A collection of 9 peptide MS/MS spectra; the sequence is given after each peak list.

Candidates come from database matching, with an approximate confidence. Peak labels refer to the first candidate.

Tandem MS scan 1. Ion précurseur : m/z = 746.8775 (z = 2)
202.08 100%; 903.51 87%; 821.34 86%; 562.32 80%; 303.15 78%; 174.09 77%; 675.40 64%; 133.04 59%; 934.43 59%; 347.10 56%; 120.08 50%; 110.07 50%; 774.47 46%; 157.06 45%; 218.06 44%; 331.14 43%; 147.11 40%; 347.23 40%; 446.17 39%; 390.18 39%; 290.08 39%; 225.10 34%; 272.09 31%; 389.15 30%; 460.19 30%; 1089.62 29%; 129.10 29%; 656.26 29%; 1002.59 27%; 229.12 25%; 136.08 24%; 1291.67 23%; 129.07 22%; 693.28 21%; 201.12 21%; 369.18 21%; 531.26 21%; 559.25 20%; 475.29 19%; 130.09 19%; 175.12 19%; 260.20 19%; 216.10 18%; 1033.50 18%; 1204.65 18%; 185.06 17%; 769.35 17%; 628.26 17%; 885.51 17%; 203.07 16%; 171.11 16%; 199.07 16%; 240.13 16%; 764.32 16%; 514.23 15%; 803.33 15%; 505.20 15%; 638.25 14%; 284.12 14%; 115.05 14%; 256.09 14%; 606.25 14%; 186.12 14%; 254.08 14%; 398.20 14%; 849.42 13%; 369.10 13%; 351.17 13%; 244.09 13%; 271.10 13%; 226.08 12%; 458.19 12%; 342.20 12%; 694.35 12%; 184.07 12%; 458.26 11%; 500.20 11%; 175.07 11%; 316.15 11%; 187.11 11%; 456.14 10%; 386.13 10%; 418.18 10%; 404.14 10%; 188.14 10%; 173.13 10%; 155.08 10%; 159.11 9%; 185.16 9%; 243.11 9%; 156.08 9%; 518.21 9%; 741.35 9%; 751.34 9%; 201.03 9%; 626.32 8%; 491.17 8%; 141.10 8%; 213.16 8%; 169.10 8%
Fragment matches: 147.11 y1, 260.20 y2, 347.23 y3, 475.29 y4, 562.32 y5, 675.40 y6, 774.47 y7, 903.51 y8, 1002.59 y9, 1089.62 y10, 1204.65 y11, 1291.67 y12, 202.08 b2, 404.14 b4, 491.17 b5, 129.10 y1-H2O, 130.09 y1-NH3, 458.26 y4-NH3, 885.51 y8-H2O, 184.07 b2-H2O, 185.06 b2-NH3, 271.10 b3-H2O, 272.09 b3-NH3, 386.13 b4-H2O, 174.09 a2, 316.15 int SVE, 342.20 int EVL
Proposed sequence: NSSDSVEVLSQSLK (99%)

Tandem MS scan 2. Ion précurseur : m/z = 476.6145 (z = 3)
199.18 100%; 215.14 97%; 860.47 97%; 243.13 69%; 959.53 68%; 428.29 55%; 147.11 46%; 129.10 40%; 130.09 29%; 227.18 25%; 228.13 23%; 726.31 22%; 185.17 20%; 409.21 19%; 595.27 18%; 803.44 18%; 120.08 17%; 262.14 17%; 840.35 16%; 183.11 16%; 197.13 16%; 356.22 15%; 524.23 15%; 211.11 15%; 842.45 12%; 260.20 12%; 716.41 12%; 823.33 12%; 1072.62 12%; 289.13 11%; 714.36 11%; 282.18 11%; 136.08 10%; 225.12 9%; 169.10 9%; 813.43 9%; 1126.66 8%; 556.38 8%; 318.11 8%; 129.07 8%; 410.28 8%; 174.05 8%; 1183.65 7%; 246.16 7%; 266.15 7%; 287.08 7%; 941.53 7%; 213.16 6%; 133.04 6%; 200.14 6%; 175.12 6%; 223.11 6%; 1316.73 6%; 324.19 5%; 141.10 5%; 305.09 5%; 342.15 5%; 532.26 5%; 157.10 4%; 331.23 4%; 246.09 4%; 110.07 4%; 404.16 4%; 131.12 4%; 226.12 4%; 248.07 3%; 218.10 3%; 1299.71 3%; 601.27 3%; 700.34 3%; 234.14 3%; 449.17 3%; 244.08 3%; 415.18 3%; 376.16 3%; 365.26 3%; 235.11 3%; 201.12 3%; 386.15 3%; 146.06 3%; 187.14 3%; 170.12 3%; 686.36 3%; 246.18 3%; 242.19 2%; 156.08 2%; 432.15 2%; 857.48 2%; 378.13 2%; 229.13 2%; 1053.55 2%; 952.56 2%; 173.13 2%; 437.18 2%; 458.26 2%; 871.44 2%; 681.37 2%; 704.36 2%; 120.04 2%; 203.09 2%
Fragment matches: 147.11 y1, 260.20 y2, 331.23 y3, 428.29 y4, 556.38 y5, 716.41 y6, 803.44 y7, 860.47 y8, 959.53 y9, 1072.62 y10, 227.18 b2, 356.22 b3, 129.10 y1-H2O, 130.09 y1-NH3, 242.19 y2-H2O, 410.28 y4-H2O, 842.45 y8-H2O, 941.53 y9-H2O, 1183.65 y11-H2O, 199.18 a2, 141.10 int PA-CO, 157.10 int VG, 169.10 int PA, 185.17 int IV-CO, 213.16 int IV, 215.14 int LE-CO, 225.12 int LE-H2O, 243.13 int LE, 248.07 int SC[+57.0215], 282.18 int PAL, 287.08 int GSC[+57.0215]-H2O, 289.13 int C[+57.0215]K, 305.09 int GSC[+57.0215], 376.16 int SC[+57.0215]K, 404.16 int VGSC[+57.0215], 133.04 C(cam) immonium
Proposed sequence: LLEIVGSC[+57.0215]KPALK (99%)

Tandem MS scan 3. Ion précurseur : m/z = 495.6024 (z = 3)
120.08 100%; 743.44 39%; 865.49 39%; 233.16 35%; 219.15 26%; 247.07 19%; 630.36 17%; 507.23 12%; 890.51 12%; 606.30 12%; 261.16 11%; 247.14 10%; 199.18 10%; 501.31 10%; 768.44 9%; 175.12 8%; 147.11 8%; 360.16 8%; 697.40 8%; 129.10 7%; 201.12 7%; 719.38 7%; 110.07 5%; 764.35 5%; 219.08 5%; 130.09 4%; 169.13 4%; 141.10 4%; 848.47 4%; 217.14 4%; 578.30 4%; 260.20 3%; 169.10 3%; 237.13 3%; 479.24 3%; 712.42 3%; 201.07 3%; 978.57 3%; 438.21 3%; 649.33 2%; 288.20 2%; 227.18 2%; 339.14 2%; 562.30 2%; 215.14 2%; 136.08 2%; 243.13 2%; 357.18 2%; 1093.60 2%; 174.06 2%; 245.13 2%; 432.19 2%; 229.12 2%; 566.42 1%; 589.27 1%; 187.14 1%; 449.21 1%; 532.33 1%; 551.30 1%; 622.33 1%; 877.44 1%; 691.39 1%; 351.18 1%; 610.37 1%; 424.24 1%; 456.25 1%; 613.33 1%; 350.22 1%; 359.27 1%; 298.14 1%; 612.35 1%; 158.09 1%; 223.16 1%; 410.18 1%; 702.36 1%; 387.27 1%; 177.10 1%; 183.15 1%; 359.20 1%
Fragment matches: 147.11 y1, 260.20 y2, 359.27 y3, 610.37 y5, 697.40 y6, 768.44 y7, 865.49 y8, 978.57 y9, 1093.60 y10, 261.16 b2, 507.23 b4, 129.10 y1-H2O, 130.09 y1-NH3, 848.47 y8-NH3, 424.24 y8-H2O++, 233.16 a2, 479.24 a4, 141.10 int PA-CO, 169.10 int PA, 201.12 int DL-CO, 217.14 int LM-CO, 219.08 int MD-CO, 229.12 int DL, 237.13 int HV, 245.13 int LM, 247.07 int MD, 339.14 int SNH, 350.22 int HVL, 351.18 int NHV, 360.16 int LMD, 410.18 int ASNH, 438.21 int SNHV, 606.30 int PASNHV, 110.07 H immonium, 120.08 F immonium
Proposed sequence: FLMDLPASNHVLK (99%)

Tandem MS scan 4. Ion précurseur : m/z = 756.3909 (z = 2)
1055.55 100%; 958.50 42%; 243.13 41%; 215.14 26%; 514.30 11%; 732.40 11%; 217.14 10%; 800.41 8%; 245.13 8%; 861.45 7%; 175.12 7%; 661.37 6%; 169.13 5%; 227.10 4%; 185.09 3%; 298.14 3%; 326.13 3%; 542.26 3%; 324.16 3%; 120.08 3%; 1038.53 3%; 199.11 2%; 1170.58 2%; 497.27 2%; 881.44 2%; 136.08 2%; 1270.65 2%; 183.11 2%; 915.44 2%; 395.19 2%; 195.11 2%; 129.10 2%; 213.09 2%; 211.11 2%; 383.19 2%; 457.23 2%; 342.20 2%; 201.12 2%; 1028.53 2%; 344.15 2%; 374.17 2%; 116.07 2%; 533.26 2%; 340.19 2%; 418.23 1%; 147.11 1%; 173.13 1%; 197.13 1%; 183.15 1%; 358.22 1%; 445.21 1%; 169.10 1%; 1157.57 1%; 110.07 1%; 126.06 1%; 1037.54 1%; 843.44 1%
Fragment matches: 175.12 y1, 514.30 y4, 661.37 y5, 732.40 y6, 861.45 y7, 958.50 y8, 1055.55 y9, 1170.58 y10, 243.13 b2, 342.20 b3, 457.23 b4, 497.27 y4-NH3, 843.44 y7-H2O, 1037.54 y9-H2O, 1038.53 y9-NH3, 215.14 a2, 185.09 int DP-CO, 195.11 int PP, 199.11 int PE-CO, 213.09 int DP, 227.10 int PE, 298.14 int PEA, 324.16 int PPE, 326.13 int EVD-H2O, 340.19 int PLE, 344.15 int EVD, 358.22 int FPL, 395.19 int PPEA, 445.21 int PEAF, 542.26 int PPEAF, 120.08 F immonium
Proposed sequence: IEVDPPEAFPLER (99%)

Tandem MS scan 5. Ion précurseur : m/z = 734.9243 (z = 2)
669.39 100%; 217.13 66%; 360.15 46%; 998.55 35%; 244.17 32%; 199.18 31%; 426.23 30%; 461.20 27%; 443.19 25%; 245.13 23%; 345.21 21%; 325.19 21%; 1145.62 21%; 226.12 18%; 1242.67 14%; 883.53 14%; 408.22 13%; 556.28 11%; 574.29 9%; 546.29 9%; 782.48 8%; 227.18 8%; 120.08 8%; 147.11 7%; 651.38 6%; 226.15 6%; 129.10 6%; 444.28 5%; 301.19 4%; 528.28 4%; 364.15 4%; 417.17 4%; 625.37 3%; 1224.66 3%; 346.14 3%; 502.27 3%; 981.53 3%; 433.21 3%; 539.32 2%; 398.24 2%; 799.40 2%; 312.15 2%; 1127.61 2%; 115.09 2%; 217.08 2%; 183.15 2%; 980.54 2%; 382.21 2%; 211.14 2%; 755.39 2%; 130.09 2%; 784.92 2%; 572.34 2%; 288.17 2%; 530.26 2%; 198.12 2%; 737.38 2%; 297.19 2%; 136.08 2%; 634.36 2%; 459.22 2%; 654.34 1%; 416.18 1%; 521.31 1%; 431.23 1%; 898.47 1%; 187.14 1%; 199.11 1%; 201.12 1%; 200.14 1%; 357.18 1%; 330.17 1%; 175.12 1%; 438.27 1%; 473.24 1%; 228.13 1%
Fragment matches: 147.11 y1, 244.17 y2, 345.21 y3, 444.28 y4, 572.34 y5, 669.39 y6, 782.48 y7, 883.53 y8, 998.55 y9, 1145.62 y10, 1242.67 y11, 227.18 b2, 129.10 y1-H2O, 130.09 y1-NH3, 226.15 y2-H2O, 651.38 y6-H2O, 980.54 y9-H2O, 981.53 y9-NH3, 1127.61 y10-H2O, 1224.66 y11-H2O, 199.18 a2, 183.15 int LP-CO, 198.12 int PQ-CO, 199.11 int TP, 200.14 int QV-CO, 201.12 int VT, 211.14 int LP, 217.08 int DT, 217.13 int PF-CO, 226.12 int PQ, 228.13 int QV, 245.13 int PF, 312.15 int DTI-H2O, 325.19 int PQV, 330.17 int DTI, 346.14 int FDT-H2O, 360.15 int PFD, 364.15 int FDT, 426.23 int PQVT, 438.27 int IPQV, 461.20 int PFDT, 473.24 int LPFD, 574.29 int PFDTI, 120.08 F immonium
Proposed sequence: LLPFDTIPQVTPK (99%)

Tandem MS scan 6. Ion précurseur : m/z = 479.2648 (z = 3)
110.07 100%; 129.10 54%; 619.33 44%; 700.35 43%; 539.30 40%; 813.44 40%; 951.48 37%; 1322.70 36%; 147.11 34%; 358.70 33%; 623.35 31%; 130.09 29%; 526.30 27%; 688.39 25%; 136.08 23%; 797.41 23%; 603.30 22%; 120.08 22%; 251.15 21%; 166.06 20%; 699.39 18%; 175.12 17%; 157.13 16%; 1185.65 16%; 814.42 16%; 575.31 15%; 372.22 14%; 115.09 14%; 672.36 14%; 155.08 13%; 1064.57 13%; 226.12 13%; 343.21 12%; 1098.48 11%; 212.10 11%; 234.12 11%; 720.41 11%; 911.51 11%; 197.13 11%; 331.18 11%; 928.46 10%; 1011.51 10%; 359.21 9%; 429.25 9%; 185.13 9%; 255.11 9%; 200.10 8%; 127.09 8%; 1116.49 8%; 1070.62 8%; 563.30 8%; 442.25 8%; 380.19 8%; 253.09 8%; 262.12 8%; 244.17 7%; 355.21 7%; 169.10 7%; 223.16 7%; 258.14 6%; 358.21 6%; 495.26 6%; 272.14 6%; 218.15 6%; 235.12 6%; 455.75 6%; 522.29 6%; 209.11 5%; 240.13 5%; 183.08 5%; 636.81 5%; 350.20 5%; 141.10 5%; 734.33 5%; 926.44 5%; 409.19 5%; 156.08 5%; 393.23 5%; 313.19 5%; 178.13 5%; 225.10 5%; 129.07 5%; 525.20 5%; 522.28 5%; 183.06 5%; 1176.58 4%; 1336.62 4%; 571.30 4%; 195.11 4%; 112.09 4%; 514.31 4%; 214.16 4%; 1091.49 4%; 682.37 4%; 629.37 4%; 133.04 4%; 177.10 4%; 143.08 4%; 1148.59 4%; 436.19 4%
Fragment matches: 147.11 y1, 372.22 y3, 429.25 y4, 526.30 y5, 623.35 y6, 720.41 y7, 1070.62 y10, 1185.65 y11, 1322.70 y12, 251.15 b2, 522.28 b4, 619.33 b5, 358.70 b6++, 813.44 b7, 455.75 b8++, 1064.57 b10, 129.10 y1-H2O, 130.09 y1-NH3, 258.14 y2-NH3, 223.16 a2, 380.19 int PGPQ, 409.19 int HDR, 110.07 H immonium, 112.09 R-NH3 immonium
Proposed sequence: IHDRPPPPPGPQK (99%)

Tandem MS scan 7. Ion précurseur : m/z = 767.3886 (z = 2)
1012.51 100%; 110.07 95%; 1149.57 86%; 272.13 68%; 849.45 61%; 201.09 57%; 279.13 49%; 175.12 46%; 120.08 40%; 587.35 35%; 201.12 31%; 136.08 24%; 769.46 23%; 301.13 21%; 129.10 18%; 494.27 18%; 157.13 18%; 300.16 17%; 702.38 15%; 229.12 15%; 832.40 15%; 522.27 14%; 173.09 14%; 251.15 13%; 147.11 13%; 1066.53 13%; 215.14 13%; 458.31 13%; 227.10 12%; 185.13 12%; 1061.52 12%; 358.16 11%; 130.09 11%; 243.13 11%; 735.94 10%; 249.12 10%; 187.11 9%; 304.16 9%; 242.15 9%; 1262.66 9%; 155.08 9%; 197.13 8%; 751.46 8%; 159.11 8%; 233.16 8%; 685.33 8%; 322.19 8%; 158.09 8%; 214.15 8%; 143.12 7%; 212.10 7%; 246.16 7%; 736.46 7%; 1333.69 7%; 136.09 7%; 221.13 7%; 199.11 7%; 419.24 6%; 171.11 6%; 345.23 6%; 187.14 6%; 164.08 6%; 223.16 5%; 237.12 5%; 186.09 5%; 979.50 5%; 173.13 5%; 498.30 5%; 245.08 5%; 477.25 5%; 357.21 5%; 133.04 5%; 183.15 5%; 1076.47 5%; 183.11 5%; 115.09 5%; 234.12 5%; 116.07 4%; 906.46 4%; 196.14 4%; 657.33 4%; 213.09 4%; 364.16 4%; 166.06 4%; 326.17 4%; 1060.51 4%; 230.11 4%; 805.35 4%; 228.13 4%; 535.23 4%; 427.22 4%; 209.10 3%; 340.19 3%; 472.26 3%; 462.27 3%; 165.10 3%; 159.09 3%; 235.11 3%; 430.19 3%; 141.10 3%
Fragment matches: 175.12 y1, 246.16 y2, 345.23 y3, 458.31 y4, 587.35 y5, 702.38 y6, 849.45 y7, 1012.51 y8, 1149.57 y9, 1262.66 y10, 1333.69 y11, 201.09 b2, 272.13 b3, 522.27 b5, 685.33 b6, 832.40 b7, 1076.47 b9, 158.09 y1-NH3, 173.09 a2, 494.27 a5, 657.33 a6, 143.12 int VA-CO, 157.13 int AL-CO, 171.11 int VA, 185.13 int AL, 215.14 int EL-CO, 223.16 int LH-CO, 243.13 int EL, 245.08 int DE, 251.15 int LH, 301.13 int HY, 322.19 int ALH, 358.16 int DEL, 110.07 H immonium, 120.08 F immonium, 136.08 Y immonium
Proposed sequence: AEALHYFDELVAR (99%)

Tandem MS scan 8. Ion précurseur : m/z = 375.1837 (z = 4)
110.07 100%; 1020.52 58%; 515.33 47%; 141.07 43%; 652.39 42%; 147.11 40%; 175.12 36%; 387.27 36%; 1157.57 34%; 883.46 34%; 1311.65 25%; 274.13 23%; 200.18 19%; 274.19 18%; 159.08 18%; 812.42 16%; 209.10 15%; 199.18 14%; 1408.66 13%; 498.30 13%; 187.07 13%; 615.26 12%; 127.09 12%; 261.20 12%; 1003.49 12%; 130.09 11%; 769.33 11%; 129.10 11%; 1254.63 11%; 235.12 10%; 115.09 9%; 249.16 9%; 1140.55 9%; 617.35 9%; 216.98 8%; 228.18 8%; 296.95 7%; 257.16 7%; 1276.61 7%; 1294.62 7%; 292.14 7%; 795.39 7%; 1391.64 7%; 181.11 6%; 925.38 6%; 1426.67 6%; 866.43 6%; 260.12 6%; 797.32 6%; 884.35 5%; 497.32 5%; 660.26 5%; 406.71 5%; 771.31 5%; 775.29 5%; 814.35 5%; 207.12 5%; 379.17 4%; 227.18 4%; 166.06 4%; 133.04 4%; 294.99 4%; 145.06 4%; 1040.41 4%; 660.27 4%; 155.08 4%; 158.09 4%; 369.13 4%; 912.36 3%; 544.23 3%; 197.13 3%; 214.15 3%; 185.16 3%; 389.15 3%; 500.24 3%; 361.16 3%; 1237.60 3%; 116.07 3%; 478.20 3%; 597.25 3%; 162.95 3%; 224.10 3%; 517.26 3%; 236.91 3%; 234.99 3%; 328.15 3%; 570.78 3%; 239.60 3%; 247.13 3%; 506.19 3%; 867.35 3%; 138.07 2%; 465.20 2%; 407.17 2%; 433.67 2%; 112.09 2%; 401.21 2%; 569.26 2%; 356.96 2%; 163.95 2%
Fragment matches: 175.12 y1, 274.19 y2, 387.27 y3, 515.33 y4, 652.39 y5, 812.42 y6, 406.71 y6++, 883.46 y7, 1020.52 y8, 1157.57 y9, 1254.63 y10, 1311.65 y11, 1426.67 y12, 187.07 b2, 478.20 b5, 239.60 b5++, 615.26 b6, 158.09 y1-NH3, 257.16 y2-NH3, 497.32 y4-H2O, 498.30 y4-NH3, 795.39 y6-NH3, 866.43 y7-NH3, 1003.49 y8-NH3, 1140.55 y9-NH3, 570.78 y9-NH3++, 1237.60 y10-NH3, 1294.62 y11-NH3, 1408.66 y12-H2O, 597.25 b6-H2O, 159.08 a2, 127.09 int GP-CO, 155.08 int GP, 181.11 int HA-CO, 207.12 int PH-CO, 209.10 int HA, 235.12 int PH, 292.14 int GPH, 369.13 int HAC[+57.0215], 407.17 int DGPH, 506.19 int HHAC[+57.0215], 110.07 H immonium, 112.09 R-NH3 immonium, 133.04 C(cam) immonium
Proposed sequence: ADGPHHAC[+57.0215]HQIVR (99%)

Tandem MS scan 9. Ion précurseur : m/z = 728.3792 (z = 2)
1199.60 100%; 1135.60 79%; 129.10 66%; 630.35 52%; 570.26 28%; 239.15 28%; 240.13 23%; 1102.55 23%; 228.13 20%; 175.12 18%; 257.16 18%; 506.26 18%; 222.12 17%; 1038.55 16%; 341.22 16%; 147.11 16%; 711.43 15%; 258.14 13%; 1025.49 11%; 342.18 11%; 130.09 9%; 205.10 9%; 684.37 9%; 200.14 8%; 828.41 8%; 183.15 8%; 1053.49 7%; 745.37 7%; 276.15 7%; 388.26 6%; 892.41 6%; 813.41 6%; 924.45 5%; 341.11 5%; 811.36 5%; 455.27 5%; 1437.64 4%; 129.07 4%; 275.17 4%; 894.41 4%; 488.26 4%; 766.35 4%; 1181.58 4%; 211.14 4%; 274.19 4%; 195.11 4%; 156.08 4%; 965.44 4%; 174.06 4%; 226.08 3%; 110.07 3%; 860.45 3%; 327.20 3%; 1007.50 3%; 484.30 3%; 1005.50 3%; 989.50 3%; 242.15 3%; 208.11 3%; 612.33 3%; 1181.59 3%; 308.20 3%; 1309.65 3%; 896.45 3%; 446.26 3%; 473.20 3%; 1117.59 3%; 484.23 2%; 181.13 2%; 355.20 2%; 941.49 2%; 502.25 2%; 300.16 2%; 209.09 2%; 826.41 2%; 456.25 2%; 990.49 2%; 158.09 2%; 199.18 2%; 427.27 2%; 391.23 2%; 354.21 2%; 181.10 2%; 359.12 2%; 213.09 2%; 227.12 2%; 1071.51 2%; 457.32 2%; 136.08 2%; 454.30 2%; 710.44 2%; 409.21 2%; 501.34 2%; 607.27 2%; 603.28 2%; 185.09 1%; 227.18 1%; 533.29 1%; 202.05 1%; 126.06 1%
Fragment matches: 147.11 y1, 276.15 y2, 446.26 y4, 533.29 y5, 630.35 y6, 745.37 y7, 892.41 y8, 1005.50 y9, 1102.55 y10, 1199.60 y11, 257.16 b2, 354.21 b3, 826.41 b7, 1309.65 b12, 129.10 y1-H2O, 130.09 y1-NH3, 258.14 y2-H2O, 612.33 y6-H2O, 828.41 y8-CH4SO, 1038.55 y10-CH4SO, 1135.60 y11-CH4SO, 1181.58 y11-H2O, 239.15 b2-H2O, 240.13 b2-NH3, 300.16 int GLE, 308.20 int PPI, 355.20 int PSGL, 473.20 int PIM[+15.9949]D, 570.26 int PPIM[+15.9949]D
Proposed sequence: KQPPIM[+15.9949]DPSGLEK (99%)

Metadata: The study's record names Spodoptera frugiperda and Trichoplusia ni. Peptides were produced with trypsin as the protease. Processing: isotope clusters collapsed and converted to charge 1; other peaks left as measured.